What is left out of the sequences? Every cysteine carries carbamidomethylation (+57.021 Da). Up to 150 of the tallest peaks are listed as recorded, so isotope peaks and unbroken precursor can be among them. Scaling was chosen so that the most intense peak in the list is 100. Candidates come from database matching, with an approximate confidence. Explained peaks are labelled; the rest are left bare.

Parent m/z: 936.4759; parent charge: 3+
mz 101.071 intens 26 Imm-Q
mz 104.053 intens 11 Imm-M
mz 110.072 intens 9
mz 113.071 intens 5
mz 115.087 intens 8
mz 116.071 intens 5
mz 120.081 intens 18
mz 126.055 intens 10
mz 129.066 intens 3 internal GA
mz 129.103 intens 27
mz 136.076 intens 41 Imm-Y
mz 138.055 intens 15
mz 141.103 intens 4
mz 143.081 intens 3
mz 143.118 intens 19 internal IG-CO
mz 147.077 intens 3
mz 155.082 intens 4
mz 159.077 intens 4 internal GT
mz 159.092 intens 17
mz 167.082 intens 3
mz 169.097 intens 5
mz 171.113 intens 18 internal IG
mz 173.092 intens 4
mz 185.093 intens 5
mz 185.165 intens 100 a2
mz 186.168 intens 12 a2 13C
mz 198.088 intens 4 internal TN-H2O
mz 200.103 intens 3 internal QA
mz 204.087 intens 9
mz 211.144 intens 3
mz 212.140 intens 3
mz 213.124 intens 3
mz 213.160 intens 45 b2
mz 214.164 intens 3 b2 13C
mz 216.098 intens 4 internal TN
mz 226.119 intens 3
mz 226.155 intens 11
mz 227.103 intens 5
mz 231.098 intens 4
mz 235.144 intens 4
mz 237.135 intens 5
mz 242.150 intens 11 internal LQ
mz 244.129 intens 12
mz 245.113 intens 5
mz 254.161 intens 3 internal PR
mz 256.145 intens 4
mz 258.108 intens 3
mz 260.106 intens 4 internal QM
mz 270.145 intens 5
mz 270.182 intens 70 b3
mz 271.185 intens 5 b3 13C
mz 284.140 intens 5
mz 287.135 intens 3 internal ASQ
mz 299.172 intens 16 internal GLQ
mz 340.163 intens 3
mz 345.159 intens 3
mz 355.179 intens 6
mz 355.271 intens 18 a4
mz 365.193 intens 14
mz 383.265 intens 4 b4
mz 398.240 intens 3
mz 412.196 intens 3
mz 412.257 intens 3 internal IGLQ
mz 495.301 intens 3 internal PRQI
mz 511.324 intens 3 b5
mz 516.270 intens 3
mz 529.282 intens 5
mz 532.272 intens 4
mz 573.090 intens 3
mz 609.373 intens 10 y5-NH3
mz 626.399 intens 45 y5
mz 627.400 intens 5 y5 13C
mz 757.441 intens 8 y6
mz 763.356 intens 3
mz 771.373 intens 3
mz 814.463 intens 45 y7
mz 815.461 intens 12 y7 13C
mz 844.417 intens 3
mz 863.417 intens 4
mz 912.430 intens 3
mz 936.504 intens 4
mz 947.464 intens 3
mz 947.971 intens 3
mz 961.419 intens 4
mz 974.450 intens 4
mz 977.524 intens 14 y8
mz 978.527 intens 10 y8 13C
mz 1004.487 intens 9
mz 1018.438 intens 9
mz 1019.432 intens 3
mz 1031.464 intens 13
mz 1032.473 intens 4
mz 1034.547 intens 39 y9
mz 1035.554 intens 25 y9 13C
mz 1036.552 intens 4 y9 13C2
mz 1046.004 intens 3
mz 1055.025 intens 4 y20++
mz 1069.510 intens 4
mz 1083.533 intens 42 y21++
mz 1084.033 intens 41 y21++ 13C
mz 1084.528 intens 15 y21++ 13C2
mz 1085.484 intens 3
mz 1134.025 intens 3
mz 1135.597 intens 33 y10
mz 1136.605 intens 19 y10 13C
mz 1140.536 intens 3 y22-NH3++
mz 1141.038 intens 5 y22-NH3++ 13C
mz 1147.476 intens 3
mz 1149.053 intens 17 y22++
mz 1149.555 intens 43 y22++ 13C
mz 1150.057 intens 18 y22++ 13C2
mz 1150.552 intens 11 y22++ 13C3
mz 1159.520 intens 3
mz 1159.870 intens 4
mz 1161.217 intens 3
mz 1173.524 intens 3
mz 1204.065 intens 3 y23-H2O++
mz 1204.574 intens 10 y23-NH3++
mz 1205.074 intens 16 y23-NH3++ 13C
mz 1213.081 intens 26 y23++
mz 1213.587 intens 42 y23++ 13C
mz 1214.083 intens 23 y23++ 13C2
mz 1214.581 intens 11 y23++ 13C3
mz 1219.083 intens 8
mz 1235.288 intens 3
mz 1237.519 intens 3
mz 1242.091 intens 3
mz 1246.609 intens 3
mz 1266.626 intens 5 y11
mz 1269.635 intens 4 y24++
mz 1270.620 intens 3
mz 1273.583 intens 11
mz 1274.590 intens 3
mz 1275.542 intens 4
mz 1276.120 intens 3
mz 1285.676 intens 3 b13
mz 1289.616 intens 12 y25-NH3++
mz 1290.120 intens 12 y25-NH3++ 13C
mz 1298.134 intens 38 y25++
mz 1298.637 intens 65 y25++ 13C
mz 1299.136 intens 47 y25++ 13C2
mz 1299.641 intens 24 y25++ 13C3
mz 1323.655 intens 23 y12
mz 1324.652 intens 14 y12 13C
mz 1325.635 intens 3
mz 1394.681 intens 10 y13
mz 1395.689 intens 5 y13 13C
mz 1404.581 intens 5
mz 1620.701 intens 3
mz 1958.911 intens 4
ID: VIGLQMGTNRGASQAGMTGYGMPRQIL, confident, 99%
Modifications: none
Calculated mass: 2806.4041 Da
Error: +0.6 ppm
Organism: Homo sapiens
Stretches of unproven order: V1-I2, T8-S13, P23-L27

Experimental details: Source species: Homo sapiens. The sample: strain: EBV-transformed B-lymphoblastoid cell line; material: cells; medium: RPMI with 10% fetal calf serum; extract: HLA-DQ bound peptides, anti-DQ affinity purification and acid elution; method: nano-LC C18, Q Exactive data-dependent acquisition, positive mode. Precursors were fragmented using HCD.